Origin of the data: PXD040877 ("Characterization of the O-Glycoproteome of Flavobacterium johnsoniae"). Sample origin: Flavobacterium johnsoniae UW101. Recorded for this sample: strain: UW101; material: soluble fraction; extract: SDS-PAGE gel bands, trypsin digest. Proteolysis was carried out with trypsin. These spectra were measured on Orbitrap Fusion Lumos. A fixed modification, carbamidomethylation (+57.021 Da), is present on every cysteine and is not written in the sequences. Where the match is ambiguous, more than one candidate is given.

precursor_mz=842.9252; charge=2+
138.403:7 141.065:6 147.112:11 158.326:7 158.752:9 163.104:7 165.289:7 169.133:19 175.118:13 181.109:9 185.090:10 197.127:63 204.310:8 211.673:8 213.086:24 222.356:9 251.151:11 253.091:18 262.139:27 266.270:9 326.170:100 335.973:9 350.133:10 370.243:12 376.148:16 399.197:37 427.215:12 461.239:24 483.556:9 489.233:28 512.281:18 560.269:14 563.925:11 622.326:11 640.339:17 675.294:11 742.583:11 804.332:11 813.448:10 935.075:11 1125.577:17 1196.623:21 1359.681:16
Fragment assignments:
m/z 147.112: y1
m/z 262.139: y2
m/z 399.197: y3
m/z 512.281: y4
m/z 640.339: y5
m/z 1125.577: y9
m/z 1196.623: y10
m/z 1359.681: y11
m/z 197.127: b2
m/z 326.170: b3
m/z 489.233: b4
m/z 560.269: b5
m/z 675.294: b6
m/z 804.332: b7
m/z 622.326: y5-H2O
m/z 169.133: a2
m/z 461.239: a4
m/z 251.151: internal IH
m/z 253.091: internal HD
m/z 350.133: internal GEY
m/z 370.243: internal IKQ
Top candidate: (+26)-LGEYADEIKQIHDK (good, 90%)
Monoisotopic mass: 1683.8468 Da
Precursor mass error: -6.5 ppm
Matched intensity: 69%
Bonds covered: 11 of 13
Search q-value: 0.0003
Protein match: Uridylate kinase (pyrH, A5FMF5)
Residues: 28-41
Protein's organism: Flavobacterium johnsoniae
Measured neutral mass: 1683.836 Da